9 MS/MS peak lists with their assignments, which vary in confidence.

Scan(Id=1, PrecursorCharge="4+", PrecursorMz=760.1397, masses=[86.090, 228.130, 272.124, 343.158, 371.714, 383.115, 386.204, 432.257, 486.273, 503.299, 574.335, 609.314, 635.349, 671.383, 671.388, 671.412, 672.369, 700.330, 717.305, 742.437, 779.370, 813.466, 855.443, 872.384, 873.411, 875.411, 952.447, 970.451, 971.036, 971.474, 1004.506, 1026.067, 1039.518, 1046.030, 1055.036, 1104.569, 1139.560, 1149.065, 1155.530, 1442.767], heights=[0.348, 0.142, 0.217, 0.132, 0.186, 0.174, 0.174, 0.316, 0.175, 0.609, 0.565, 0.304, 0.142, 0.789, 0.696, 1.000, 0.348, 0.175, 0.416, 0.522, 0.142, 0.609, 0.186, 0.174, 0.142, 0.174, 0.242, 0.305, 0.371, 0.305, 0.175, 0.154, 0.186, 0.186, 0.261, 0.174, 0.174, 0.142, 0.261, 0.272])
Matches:
* ASINTDDPGVQGVDIIHEYTVAAPAAGLSR | probable, 90%
Modified residues: none | Backbone bonds with an ion: 10 of 29
Assigned peaks: 272.124 = int. GVD; 371.714 = y8^2+; 386.204 = b4; 432.257 = y4; 486.273 = y5-17; 503.299 = y5; 574.335 = y6; 671.383 = y7; 717.305 = b7; 813.466 = y9; 952.447 = b10-18; 970.451 = b10; 1139.560 = b22-18^2+; 1155.530 = b12

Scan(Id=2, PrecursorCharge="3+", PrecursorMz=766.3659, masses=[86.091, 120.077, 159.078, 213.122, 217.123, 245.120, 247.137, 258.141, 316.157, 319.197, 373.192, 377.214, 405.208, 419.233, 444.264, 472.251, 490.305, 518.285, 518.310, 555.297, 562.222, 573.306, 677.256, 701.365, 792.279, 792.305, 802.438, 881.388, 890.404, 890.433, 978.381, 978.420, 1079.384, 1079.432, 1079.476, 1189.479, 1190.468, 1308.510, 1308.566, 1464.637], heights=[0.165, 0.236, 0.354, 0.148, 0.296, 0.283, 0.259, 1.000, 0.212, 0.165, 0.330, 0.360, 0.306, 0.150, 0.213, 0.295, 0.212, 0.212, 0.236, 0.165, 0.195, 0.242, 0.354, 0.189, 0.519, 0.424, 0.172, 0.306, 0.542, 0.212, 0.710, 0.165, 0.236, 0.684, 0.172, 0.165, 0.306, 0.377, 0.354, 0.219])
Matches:
* SAVFIPFAGVTQTWDDY[+79.9663]TAK | probable, 90%
Modified residues: phosphorylation on Y17 | Backbone bonds with an ion: 8 of 19
Assigned peaks: 159.078 = b2; 258.141 = b3; 319.197 = y3; 377.214 = a4; 405.208 = b4; 472.251 = int. PFAGV; 562.222 = y4; 677.256 = y5; 792.279 = y6; 881.388 = y15-18^2+; 1189.479 = y9-18; 1308.510 = y10

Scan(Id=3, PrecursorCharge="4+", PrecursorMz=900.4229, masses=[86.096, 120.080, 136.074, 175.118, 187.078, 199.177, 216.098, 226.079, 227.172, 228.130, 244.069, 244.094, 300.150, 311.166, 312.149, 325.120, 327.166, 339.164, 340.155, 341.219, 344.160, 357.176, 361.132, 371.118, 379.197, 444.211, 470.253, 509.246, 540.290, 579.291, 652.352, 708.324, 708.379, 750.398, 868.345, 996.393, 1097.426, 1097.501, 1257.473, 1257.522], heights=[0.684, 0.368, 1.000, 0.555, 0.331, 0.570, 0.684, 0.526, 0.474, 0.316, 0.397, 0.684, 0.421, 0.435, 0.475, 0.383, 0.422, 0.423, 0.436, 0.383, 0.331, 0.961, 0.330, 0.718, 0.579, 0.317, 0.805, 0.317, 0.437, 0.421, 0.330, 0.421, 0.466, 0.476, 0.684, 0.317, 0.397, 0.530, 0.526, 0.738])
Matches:
* IINEISPAANTALEGLYQSGDALC[+57.0215]TQC[+57.0215]EAEGFR | probable, 90%
Modified residues: carbamidomethylation on C24 and carbamidomethylation on C27 | Backbone bonds with an ion: 9 of 32
Assigned peaks: 86.096 = imm L/I; 120.080 = imm F; 136.074 = imm Y; 175.118 = y1; 199.177 = a2; 227.172 = b2; 300.150 = int. LEG; 327.166 = int. SPAA; 339.164 = int. INE-18; 341.219 = b3; 357.176 = int. INE; 470.253 = b4; 579.291 = y5; 652.352 = b6-18; 708.324 = y6; 750.398 = b7-17; 868.345 = y7; 996.393 = y8; 1257.522 = y10

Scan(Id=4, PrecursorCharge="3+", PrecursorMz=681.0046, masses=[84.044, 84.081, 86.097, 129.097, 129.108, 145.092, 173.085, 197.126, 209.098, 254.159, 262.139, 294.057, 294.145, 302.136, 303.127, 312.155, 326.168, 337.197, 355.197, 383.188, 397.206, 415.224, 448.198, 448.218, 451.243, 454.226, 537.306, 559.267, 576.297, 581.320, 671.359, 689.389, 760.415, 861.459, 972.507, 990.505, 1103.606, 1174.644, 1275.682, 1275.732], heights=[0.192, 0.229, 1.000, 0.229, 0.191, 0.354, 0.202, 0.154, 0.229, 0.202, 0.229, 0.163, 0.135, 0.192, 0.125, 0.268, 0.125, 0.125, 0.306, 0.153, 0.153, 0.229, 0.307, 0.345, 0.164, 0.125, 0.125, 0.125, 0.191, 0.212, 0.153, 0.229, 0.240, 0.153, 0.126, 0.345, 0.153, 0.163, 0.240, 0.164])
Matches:
* T[+79.9663]AIESALTALETALKGEDK | uncertain, 60%
* TAIES[+79.9663]ALTALETALKGEDK | outside chance, 35%
These differ only in where the modification sits.
Assigned peaks, taking the likeliest candidate: 84.044 = imm E-18; 84.081 = imm K-17; 86.097 = imm L/I; 262.139 = y2; 302.136 = int. ETA; 397.206 = b4-98; 448.198 = y4; 559.267 = y5-17; 576.297 = y5; 671.359 = y6-18; 689.389 = y6; 760.415 = y7; 861.459 = y8; 972.507 = y9-18; 990.505 = y9; 1103.606 = y10; 1174.644 = y11; 1275.682 = y12

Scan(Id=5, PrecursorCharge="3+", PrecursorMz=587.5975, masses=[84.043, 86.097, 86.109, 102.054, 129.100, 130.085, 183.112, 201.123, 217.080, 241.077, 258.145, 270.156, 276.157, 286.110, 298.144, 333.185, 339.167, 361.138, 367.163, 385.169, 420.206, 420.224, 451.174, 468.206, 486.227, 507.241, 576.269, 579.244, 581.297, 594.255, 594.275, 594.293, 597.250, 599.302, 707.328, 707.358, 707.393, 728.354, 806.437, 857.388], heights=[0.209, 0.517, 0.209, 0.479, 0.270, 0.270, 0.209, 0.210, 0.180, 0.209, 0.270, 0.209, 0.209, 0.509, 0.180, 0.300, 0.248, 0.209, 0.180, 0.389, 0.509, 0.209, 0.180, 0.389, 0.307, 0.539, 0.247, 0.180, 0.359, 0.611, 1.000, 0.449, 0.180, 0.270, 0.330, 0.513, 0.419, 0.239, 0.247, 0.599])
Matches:
* SLS[+79.9663]DTLEEVLSSSGEK | uncertain, 50%
* S[+79.9663]LSDTLEEVLSSSGEK | outside chance, 30%
* SLSDT[+79.9663]LEEVLSSSGEK | outside chance, 15%
These differ only in where the modification sits.
Assigned peaks, taking the likeliest candidate: 84.043 = imm E-18; 86.097 = imm L/I; 102.054 = imm E; 130.085 = y1-17; 183.112 = b2-18; 201.123 = b2; 217.080 = int. DT; 258.145 = y2-18; 276.157 = y2; 361.138 = int. SSGE; 385.169 = b4-98; 420.206 = y4; 486.227 = b5-98; 507.241 = y5; 576.269 = y6-18; 594.275 = y6; 599.302 = b6-98; 707.358 = y7; 728.354 = b7-98; 857.388 = b8-98

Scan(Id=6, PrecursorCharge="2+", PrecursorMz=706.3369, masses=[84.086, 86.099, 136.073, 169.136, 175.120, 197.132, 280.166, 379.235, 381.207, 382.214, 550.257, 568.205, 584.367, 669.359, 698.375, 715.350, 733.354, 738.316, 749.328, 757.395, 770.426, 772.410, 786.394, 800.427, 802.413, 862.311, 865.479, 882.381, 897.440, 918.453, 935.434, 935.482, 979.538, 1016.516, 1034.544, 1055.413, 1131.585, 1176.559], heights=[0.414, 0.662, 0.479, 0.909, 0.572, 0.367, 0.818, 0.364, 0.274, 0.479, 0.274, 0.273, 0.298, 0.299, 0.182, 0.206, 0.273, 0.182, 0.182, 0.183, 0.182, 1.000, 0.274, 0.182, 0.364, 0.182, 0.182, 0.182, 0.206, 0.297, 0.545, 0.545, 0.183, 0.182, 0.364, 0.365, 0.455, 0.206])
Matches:
* S[+79.9663]LPVYGNGQQIR | probable, 90%
Modified residues: phosphorylation on S1 | Backbone bonds with an ion: 4 of 11
Assigned peaks: 86.099 = imm L/I; 175.120 = y1; 280.166 = b3-98; 379.235 = b4-98; 772.410 = y7; 918.453 = y8-17; 935.482 = y8; 1034.544 = y9

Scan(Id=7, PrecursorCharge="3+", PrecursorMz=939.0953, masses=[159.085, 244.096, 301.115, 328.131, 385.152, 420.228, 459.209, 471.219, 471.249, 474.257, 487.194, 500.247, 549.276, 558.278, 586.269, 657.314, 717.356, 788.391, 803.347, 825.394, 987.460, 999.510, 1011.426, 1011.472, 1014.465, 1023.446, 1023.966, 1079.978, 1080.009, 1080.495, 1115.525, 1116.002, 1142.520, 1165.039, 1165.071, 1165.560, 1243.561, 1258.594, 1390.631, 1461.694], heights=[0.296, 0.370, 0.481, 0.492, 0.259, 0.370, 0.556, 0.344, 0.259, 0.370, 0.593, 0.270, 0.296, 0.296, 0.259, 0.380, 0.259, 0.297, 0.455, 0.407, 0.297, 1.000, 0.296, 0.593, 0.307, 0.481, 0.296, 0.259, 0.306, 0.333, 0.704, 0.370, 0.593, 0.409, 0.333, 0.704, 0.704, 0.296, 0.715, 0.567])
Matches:
* DAGGWVALGSDSHTAFTMGEFEEC[+57.0215]LK | probable, 90%
Modified residues: carbamidomethylation on C24 | Backbone bonds with an ion: 12 of 25
Assigned peaks: 244.096 = b3; 301.115 = b4; 420.228 = y3; 487.194 = b5; 549.276 = y4; 586.269 = b6; 657.314 = b7; 825.394 = y6; 1011.426 = y8; 1011.472 = b11-18; 1023.446 = y18^2+; 1079.978 = y19^2+; 1115.525 = y20^2+; 1165.039 = y21^2+; 1243.561 = y10; 1390.631 = y11

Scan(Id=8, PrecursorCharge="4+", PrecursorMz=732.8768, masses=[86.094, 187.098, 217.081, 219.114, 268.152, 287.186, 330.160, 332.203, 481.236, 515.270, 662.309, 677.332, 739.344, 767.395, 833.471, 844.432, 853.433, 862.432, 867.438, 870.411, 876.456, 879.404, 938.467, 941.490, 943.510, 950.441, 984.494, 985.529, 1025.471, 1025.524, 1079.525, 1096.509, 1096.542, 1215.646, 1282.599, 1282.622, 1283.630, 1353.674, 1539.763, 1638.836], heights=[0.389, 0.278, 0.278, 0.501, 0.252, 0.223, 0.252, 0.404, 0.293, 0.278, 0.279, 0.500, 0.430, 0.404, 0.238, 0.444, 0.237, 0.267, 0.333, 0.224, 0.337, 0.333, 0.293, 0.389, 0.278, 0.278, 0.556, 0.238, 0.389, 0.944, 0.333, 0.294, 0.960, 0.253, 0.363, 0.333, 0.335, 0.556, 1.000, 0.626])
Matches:
* FAIADSGLSVSELVSVAWASASTFRGGDK | probable, 90%
Modified residues: none | Backbone bonds with an ion: 13 of 28
Assigned peaks: 86.094 = imm L/I; 217.081 = int. SE; 219.114 = b2; 332.203 = b3; 662.309 = b7; 677.332 = y13^2+; 844.432 = b9-18; 862.432 = b9; 867.438 = y8; 876.456 = y17^2+; 938.467 = y9; 984.494 = y19^2+; 1025.524 = y20-17^2+; 1079.525 = y11-17; 1096.542 = y11; 1282.622 = y12; 1283.630 = y12 M+1; 1353.674 = y13; 1539.763 = y15; 1638.836 = y16

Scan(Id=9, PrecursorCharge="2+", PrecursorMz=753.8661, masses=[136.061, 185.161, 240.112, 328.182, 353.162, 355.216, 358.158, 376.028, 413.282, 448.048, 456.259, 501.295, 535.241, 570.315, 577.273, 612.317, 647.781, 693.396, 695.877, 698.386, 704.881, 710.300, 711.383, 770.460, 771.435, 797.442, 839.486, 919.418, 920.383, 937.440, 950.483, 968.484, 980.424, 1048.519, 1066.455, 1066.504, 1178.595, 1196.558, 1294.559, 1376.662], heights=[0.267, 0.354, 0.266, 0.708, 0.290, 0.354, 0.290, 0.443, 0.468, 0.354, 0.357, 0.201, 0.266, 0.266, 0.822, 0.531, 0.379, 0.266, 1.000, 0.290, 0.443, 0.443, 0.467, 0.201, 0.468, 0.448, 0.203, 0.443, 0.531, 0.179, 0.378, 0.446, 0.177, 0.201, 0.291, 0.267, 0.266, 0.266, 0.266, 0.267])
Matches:
* LVDIEQVSS[+79.9663]THAK | favoured, 80%
* LVDIEQVS[+79.9663]STHAK | outside chance, 15%
* LVDIEQVSST[+79.9663]HAK | outside chance, 5%
These differ only in where the modification sits.
Assigned peaks, taking the likeliest candidate: 185.161 = a2; 328.182 = b3; 456.259 = y4; 570.315 = b5; 612.317 = y6-98; 647.781 = y11^2+; 698.386 = b6; 704.881 = precursor-98^2+; 710.300 = y6; 711.383 = y7-98; 797.442 = b7; 919.418 = y8-18; 920.383 = y8-17; 968.484 = y9-98; 1066.455 = y9; 1294.559 = y11

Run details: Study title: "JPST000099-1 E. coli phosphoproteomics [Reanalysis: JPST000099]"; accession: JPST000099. The sample was prepared from Escherichia coli. Digest: trypsin. Which instrument? TripleTOF 5600.